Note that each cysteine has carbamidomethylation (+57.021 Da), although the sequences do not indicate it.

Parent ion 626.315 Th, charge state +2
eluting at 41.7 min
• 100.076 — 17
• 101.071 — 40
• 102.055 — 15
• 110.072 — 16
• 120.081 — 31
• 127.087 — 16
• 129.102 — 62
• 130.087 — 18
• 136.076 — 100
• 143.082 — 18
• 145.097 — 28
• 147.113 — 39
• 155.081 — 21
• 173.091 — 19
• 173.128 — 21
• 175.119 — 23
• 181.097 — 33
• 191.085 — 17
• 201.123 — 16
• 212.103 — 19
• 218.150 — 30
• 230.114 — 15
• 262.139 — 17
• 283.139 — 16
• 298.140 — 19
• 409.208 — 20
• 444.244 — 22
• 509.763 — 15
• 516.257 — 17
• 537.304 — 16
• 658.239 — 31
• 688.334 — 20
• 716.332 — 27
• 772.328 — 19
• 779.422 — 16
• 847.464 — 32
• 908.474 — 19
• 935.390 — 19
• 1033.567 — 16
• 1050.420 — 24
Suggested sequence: not identified

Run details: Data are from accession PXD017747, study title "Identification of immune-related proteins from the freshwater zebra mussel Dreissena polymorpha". The sample was obtained from Dreissena polymorpha. The protein sample was treated with trypsin for digestion. Note that the instrument was Q Exactive HF.